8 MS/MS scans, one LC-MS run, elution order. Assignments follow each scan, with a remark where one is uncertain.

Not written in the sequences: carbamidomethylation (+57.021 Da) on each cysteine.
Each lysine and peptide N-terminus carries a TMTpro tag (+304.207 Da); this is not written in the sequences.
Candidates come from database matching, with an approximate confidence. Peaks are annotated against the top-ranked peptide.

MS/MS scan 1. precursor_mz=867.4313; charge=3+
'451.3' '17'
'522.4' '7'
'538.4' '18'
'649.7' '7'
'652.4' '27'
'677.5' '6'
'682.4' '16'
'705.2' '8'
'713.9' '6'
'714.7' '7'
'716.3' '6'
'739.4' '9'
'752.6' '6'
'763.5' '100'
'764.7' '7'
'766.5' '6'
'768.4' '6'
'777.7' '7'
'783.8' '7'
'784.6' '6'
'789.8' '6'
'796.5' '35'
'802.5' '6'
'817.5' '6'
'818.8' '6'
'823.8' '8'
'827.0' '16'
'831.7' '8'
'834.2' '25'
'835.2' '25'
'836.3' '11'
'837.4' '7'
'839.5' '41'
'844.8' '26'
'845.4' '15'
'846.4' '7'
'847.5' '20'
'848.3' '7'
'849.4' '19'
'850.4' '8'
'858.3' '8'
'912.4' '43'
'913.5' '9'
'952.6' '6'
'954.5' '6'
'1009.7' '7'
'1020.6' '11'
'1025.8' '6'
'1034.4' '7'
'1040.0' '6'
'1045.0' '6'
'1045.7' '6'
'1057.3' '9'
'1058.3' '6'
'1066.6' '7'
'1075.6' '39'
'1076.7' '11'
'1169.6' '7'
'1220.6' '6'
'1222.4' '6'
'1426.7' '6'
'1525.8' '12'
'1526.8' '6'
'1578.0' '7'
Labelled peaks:
451.3  y1+
522.4  y2+
682.4  y3+
912.4  y5+
538.4  y6++
716.3  y9++
1025.8  y15++
766.5  b4+
954.5  b6+
1169.6  b8+
1426.7  b10+
713.9  b10++
1525.8  b11+
763.5  b11++
844.8  b12++
1040.0  b15++
1066.6  b16-H2O++
1075.6  y6+ or b16++
913.5  y5+ isotope
1526.8  b11+ isotope
Likeliest peptide: VFQSSTSQEQVYN[Deamidated]DCAK
Confidence: 95%
Also possible: none close
Modified residues: deamidation on N13
Backbone bonds with an ion: 10 of 16

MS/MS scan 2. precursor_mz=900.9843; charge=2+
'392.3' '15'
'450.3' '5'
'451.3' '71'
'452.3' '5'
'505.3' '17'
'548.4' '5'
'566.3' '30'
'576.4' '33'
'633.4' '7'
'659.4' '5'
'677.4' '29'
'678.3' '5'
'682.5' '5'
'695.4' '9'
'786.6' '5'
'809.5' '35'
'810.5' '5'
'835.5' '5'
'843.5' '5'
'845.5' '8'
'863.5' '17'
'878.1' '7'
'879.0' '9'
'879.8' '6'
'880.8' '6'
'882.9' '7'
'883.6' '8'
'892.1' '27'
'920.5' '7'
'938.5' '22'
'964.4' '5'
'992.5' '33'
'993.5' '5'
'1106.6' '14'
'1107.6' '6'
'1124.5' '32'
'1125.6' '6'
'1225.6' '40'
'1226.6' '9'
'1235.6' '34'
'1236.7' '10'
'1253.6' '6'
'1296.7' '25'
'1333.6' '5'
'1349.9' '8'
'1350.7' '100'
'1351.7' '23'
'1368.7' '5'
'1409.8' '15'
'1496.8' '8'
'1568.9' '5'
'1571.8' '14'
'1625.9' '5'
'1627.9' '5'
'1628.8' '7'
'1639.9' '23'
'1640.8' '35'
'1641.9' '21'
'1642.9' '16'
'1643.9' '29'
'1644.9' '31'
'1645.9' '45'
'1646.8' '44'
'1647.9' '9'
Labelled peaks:
451.3  y1+
566.3  y2+
695.4  y3+
809.5  y4+
938.5  y5+
1124.5  y6+
1225.6  y7+
1296.7  y8+
1409.8  y9+
392.3  b1+
505.3  b2+
576.4  b3+
677.4  b4+
863.5  b5+
992.5  b6+
1106.6  b7+
1235.6  b8+
1350.7  b9+
920.5  y5-H2O+
659.4  b4-H2O+
845.5  b5-H2O+
1333.6  b9-NH3+
835.5  a5+
892.1  prec-H2O++
452.3  y1+ isotope
810.5  y4+ isotope
993.5  b6+ isotope
1125.6  y6+ isotope
1226.6  y7+ isotope
1236.7  b8+ isotope
1351.7  b9+ isotope
Likeliest peptide: SLATWENEN[Deamidated]K
Confidence: 99%
Also possible: none close
Modified residues: deamidation on N9
Backbone bonds with an ion: 9 of 9

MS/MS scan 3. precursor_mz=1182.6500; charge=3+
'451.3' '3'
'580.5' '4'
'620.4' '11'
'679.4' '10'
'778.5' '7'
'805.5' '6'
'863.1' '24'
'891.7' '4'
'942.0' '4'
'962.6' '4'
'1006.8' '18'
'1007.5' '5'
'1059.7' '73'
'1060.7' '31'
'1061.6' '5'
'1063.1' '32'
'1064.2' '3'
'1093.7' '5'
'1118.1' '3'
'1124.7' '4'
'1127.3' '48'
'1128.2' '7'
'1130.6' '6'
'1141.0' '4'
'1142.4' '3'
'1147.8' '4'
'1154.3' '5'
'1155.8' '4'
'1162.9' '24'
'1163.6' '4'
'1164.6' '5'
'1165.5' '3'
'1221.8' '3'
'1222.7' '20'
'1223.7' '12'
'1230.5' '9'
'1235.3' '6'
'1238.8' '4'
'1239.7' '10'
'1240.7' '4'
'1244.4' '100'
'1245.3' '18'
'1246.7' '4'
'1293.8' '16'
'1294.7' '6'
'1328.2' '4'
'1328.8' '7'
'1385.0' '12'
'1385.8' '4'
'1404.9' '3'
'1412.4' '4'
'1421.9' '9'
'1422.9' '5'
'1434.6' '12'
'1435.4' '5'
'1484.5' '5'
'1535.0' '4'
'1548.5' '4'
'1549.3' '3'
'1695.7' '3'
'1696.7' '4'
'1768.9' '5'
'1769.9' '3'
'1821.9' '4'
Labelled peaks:
451.3  y1+
580.5  y2+
679.4  y3+
778.5  y4+
891.7  y5+
962.6  y6+
1059.7  y7+
1222.7  y8+
1293.8  y9+
1421.9  y10+
1535.0  y11+
1821.9  y14+
1124.7  b4+
1239.7  b5+
620.4  b5++
805.5  b9++
863.1  b10++
942.0  b12++
1006.8  b13++
1063.1  b14++
1127.3  b15++
1162.9  b16++
1244.4  b17++
1328.2  b19++
1385.0  b20++
1434.6  b21++
1548.5  b23++
1404.9  y10-NH3+
1060.7  y7+ isotope
1223.7  y8+ isotope
1240.7  b5+ isotope
1294.7  y9+ isotope
1422.9  y10+ isotope
Likeliest peptide: KEEEN[Deamidated]ASVIDSAELQAYPALVVEK
Confidence: 95%
Also possible: none close
Modified residues: deamidation on N5
Backbone bonds with an ion: 16 of 23

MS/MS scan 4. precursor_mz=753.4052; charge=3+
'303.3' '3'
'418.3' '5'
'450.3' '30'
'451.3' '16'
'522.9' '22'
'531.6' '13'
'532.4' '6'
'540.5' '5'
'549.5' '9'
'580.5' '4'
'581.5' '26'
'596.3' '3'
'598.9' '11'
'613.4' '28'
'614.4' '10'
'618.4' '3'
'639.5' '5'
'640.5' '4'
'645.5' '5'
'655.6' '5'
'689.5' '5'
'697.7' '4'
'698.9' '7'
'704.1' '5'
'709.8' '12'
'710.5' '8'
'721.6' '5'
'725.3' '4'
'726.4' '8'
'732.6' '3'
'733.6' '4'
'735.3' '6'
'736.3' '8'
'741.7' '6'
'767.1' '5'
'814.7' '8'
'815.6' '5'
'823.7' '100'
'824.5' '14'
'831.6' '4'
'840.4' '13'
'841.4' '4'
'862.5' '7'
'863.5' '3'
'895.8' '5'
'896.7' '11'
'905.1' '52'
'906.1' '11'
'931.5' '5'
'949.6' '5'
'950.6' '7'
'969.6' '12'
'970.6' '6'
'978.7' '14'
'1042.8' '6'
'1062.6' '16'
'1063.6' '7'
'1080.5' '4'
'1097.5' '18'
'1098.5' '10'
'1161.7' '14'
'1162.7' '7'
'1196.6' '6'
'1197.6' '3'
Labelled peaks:
303.3  y2+
450.3  y3+
613.4  y4+
726.4  y5+
840.4  y6+
969.6  y7+
1097.5  y8+
549.5  y8++
1196.6  y9+
598.9  y9++
655.6  y10++
698.9  y11++
418.3  b1+
618.4  b3+
733.6  b4+
862.5  b5+
949.6  b6+
1062.6  b7+
1161.7  b8+
581.5  b8++
645.5  b9++
709.8  b10++
767.1  b11++
823.7  b12++
905.1  b13++
978.7  b14++
1042.8  b15++
596.3  y4-NH3+
1080.5  y8-NH3+
931.5  b6-H2O+
614.4  y4+ isotope
841.4  y6+ isotope
863.5  b5+ isotope
970.6  y7+ isotope
1063.6  b7+ isotope
1098.5  y8+ isotope
1162.7  b8+ isotope
1197.6  y9+ isotope
Likeliest peptide: ILSN[Deamidated]ESLVQENLYFQR
Confidence: 90%
Also possible: none close
Modified residues: deamidation on N4
Backbone bonds with an ion: 14 of 15

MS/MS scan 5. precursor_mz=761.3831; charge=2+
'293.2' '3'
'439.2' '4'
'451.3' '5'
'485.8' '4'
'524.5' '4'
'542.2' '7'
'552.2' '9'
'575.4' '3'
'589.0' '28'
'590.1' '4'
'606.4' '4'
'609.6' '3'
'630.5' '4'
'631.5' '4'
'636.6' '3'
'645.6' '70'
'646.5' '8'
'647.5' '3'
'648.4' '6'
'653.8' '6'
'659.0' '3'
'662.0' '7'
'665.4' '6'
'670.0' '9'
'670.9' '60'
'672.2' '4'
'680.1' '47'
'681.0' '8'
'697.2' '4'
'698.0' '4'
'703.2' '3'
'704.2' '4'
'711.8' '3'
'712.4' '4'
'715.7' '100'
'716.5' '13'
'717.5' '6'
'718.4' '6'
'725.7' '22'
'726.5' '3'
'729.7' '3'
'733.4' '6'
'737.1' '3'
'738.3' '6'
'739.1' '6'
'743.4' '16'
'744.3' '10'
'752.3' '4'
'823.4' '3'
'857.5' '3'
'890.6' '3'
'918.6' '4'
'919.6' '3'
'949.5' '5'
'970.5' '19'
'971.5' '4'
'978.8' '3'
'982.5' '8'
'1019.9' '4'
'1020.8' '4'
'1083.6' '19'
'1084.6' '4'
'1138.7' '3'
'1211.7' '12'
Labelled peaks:
439.2  y3+
857.5  y7+
665.4  b3+
823.4  b5+
1083.6  b7+
1211.7  b8+
293.2  y2-H2O+
552.2  y4+ or b2+
970.5  y8+ or b6+
1084.6  b7+ isotope
Likeliest peptide: SCLTGFLQEY
Confidence: 80%
Also possible: none close

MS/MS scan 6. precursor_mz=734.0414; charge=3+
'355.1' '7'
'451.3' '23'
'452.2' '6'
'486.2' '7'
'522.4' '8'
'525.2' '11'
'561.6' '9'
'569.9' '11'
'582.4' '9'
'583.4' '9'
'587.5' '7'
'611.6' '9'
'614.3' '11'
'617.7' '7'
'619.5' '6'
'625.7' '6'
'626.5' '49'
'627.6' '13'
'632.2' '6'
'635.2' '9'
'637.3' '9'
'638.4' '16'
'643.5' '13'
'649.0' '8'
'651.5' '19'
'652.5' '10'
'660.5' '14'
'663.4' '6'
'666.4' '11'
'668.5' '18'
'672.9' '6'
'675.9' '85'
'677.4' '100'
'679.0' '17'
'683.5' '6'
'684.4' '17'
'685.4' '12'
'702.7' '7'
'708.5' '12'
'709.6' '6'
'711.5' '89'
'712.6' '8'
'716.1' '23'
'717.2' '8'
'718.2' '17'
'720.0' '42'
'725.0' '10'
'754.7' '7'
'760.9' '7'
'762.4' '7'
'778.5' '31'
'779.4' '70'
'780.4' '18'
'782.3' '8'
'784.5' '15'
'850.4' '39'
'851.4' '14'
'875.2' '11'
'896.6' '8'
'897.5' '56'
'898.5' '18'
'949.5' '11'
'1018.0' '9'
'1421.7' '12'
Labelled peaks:
779.4  y6+
850.4  y7+
949.5  y8+
638.4  b3+
897.5  b5+
626.5  b8++
675.9  b9++
1421.7  b10+
711.5  b10++
1018.0  b15++
762.4  y6-NH3+
780.4  y6+ isotope
851.4  y7+ isotope
898.5  b5+ isotope
Likeliest peptide: LGYVCPQEVAPM[Oxidation]LQQF
Confidence: 70%
Also possible: LGYVCPQEVAP[Oxidation]MLQQF (20%)
The peaks do not settle the modification site.

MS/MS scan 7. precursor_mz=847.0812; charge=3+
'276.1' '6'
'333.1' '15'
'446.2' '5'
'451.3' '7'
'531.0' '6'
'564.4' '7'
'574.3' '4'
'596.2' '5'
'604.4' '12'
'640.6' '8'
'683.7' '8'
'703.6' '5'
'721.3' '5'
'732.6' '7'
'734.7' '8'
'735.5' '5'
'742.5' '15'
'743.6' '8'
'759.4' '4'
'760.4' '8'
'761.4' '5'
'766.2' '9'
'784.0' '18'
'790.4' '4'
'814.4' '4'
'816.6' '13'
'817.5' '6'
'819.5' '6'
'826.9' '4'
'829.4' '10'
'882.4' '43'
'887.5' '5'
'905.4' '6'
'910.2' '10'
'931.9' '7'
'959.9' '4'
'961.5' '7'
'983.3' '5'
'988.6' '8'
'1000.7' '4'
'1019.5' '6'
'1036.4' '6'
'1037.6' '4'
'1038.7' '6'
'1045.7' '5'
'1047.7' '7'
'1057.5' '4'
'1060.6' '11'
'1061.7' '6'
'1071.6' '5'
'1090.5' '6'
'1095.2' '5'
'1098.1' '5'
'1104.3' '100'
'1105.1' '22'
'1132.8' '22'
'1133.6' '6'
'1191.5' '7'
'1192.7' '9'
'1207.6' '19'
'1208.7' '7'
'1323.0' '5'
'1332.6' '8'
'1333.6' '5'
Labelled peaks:
276.1  y2+
333.1  y3+
446.2  y4+
574.3  y5+
721.3  y6+
1036.4  y8+
1332.6  y11+
961.5  b7+
1060.6  b8+
1207.6  b9+
604.4  b9++
910.2  b14++
1047.7  b16++
1104.3  b17++
1132.8  b18++
1037.6  y8+ isotope
1061.7  b8+ isotope
1208.7  b9+ isotope
1333.6  y11+ isotope
Likeliest peptide: IAGTNAEVM[Oxidation]PAQWEFQIGPC
Confidence: 90%
Also possible: none close
Modified residues: oxidation on M9
Backbone bonds with an ion: 9 of 19

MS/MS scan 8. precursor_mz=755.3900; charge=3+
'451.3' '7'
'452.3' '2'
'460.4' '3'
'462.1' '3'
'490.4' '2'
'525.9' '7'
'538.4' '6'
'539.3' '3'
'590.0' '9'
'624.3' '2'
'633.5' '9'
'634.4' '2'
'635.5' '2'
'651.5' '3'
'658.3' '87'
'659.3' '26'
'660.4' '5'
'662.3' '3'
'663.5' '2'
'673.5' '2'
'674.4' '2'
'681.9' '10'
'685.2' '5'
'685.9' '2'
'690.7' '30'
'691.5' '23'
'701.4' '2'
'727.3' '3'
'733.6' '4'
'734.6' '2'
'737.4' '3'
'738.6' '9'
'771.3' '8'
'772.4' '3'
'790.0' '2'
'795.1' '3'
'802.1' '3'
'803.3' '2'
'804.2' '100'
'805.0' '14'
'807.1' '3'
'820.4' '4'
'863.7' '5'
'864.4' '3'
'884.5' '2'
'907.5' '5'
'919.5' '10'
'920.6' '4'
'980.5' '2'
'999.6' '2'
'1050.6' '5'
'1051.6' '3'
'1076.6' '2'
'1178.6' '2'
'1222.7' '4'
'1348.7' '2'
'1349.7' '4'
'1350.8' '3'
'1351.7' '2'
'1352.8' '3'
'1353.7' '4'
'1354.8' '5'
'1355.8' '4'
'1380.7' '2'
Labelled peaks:
658.3  y5+
771.3  y6+
884.5  y7+
999.6  y8+
820.4  b4+
919.5  b5+
1050.6  b6+
1178.6  b7+
590.0  b7++
633.5  b8++
1380.7  b9+
690.7  b9++
804.2  b11++
624.3  b8-H2O++
681.9  b9-H2O++
738.6  b10-H2O++
659.3  y5+ isotope
772.4  y6+ isotope
920.6  b5+ isotope
1051.6  b6+ isotope
Likeliest peptide: SLWEVMQSDLIPEEQR
Confidence: 99%
Also possible: none close
Modified residues: only the fixed ones
Backbone bonds with an ion: 8 of 15

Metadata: The sample material stems from Homo sapiens. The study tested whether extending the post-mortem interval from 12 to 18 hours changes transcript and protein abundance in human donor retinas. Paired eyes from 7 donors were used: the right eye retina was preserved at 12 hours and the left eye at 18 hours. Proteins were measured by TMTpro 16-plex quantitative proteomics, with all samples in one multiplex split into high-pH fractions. The protease used was trypsin. Acquired on Orbitrap Eclipse with CID. Low-resolution MS/MS; allow 0.5 m/z on fragment masses.